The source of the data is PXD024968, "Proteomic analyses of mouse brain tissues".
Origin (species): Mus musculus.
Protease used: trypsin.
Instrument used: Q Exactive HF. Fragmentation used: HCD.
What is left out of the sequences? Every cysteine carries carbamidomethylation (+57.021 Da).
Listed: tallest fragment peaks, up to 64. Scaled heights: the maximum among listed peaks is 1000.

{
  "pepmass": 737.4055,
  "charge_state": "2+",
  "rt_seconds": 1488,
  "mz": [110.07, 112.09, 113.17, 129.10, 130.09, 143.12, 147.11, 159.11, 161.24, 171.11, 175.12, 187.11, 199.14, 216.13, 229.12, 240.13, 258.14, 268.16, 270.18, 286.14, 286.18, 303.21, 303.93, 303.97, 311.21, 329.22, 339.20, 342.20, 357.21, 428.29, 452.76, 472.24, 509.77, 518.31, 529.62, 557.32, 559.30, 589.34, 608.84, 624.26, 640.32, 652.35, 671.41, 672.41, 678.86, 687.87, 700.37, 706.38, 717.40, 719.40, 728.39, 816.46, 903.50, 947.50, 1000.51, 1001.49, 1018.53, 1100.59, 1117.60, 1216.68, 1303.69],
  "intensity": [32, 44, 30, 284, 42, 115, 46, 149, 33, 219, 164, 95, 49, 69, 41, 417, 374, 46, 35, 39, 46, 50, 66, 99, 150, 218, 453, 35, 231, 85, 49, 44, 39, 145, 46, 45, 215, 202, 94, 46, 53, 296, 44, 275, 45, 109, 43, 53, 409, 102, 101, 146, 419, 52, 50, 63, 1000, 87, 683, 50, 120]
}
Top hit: VASVVDSVQASQKR
Probability: 99%
Elemental formula: C61H108N20O22
Calculated monoisotopic mass: 1472.7947 Da
Intensity explained: 78%
Bonds covered: 12 of 13
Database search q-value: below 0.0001
Protein: Caveolae-associated protein 4 (Cavin4, A2AMM0)
Precursor neutral mass: 1472.796 Da
Annotation:
y9	1018.53
y10	1117.60
b4-H2O	339.20
y8	903.50
b3-H2O	240.13
y6	717.40
b3	258.14
y12^2+	652.35
b4	357.21
b2	171.11
a4	329.22
y10^2+	559.30
y5	589.34
y1	175.12
internal SV-CO	159.11
y7	816.46
y4	518.31
y12	1303.69
a2	143.12
y13^2+	687.87
p-H2O^2+	728.39
internal SV	187.11
y11^2+	608.84
b7-H2O	640.32
y2	303.21
y11	1216.68
y9-H2O	1000.51
internal VV	199.14
internal SVV	286.18
internal SVV-H2O	268.16
y13-H2O^2+	678.86
immonium R-NH3	112.09
y6-NH3	700.37
y9^2+	509.77